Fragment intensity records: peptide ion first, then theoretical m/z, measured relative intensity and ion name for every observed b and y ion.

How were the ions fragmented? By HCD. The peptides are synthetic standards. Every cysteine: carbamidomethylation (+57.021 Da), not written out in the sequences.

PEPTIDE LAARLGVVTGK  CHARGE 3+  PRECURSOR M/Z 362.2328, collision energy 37
147.113 (68) (y1),
185.128 (10) (b2),
204.134 (100) (y2),
305.182 (55) (y3),
404.250 (10) (y4),
412.267 (10) (b4),
450.785 (2) (y9++),
486.303 (13) (y10++),
560.340 (2) (y6),
582.372 (11) (b6),
673.424 (2) (y7),
681.441 (5) (b7)

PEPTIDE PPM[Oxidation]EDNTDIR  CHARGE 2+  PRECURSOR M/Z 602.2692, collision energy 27
175.119 (3) (y1),
195.113 (1) (b2),
288.203 (100) (y2),
342.148 (1) (b3),
403.230 (1) (y3),
471.191 (1) (b4),
504.278 (1) (y4),
505.216 (3) (y8++),
553.743 (42) (y9++),
586.218 (3) (b5),
618.321 (5) (y5),
700.261 (1) (b6),
733.348 (2) (y6),
862.390 (3) (y7),
916.335 (44) (b8),
1009.425 (2) (y8),
1029.419 (1) (b9),
1106.478 (3) (y9)

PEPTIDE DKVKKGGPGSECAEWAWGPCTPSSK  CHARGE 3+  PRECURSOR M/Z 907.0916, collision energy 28
147.113 (4) (y1),
234.145 (6) (y2),
244.129 (11) (b2),
321.177 (4) (y3),
343.198 (12) (b3),
388.684 (5) (y7++),
417.195 (5) (y8++),
418.230 (53) (y4),
471.293 (5) (b4),
510.234 (11) (y9++),
519.277 (10) (y5),
542.293 (4) (b11++),
599.388 (6) (b5),
622.309 (9) (b12++),
638.793 (2) (y11++),
656.409 (3) (b6),
657.827 (17) (b13++),
679.308 (4) (y6),
722.348 (52) (b14++),
776.361 (43) (y7),
815.388 (52) (b15++),
833.382 (100) (y8),
850.907 (97) (b16++),
943.946 (59) (b17++),
954.537 (2) (b10),
972.457 (29) (b18++),
1003.922 (2) (y18++),
1019.461 (65) (y9),
1083.579 (3) (b11),
1090.499 (36) (y10),
1100.999 (3) (b20++),
1151.523 (6) (b21++),
1238.573 (2) (y23++),
1276.578 (12) (y11),
1405.620 (3) (y12)

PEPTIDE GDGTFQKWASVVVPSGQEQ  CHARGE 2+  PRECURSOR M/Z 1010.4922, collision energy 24
147.076 (1) (y1),
276.119 (2) (y2),
331.125 (1) (b4),
404.178 (1) (y3),
461.199 (2) (y4),
478.193 (1) (b5),
548.231 (1) (y5),
589.285 (1) (b11++),
606.252 (1) (b6),
638.820 (1) (b12++),
645.284 (100) (y6),
688.354 (1) (b13++),
734.347 (2) (b7),
736.880 (1) (b14++),
744.352 (22) (y7),
771.899 (1) (y14++),
843.421 (6) (y8),
845.433 (1) (y15++),
872.936 (1) (b17++),
920.426 (3) (b8),
937.458 (3) (b18++),
942.489 (1) (y9),
981.981 (1) (y18++),
991.463 (6) (b9),
1029.521 (2) (y10),
1078.495 (2) (b10),
1100.558 (1) (y11),
1177.564 (8) (b11),
1276.632 (16) (b12),
1286.638 (1) (y12),
1375.700 (55) (b13),
1414.733 (1) (y13),
1472.753 (1) (b14),
1542.791 (1) (y14),
1559.785 (1) (b15),
1616.807 (1) (b16),
1744.865 (1) (b17)

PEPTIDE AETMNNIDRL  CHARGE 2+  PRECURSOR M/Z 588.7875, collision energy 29
132.102 (3) (y1),
201.087 (53) (b2),
288.203 (17) (y2),
302.135 (30) (b3),
372.704 (1) (y6++),
403.230 (33) (y3),
433.175 (1) (b4),
438.224 (6) (y7++),
488.748 (11) (y8++),
516.314 (21) (y4),
523.240 (1) (b9++),
547.218 (1) (b5),
630.357 (35) (y5),
744.400 (100) (y6),
774.345 (1) (b7),
875.440 (49) (y7),
976.488 (80) (y8),
1045.473 (2) (b9),
1105.531 (2) (y9)

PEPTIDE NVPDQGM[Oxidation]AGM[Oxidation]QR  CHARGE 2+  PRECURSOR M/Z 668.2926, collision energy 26
175.119 (1) (y1),
214.119 (6) (b2),
303.178 (1) (y2),
311.171 (1) (b3),
455.697 (1) (y8++),
507.234 (2) (y4),
513.211 (1) (y9++),
561.737 (100) (y10++),
578.271 (1) (y5),
611.271 (2) (y11++),
611.278 (2) (b6),
725.307 (1) (y6),
782.328 (3) (y7),
910.387 (2) (y8),
1025.414 (2) (y9),
1122.467 (20) (y10)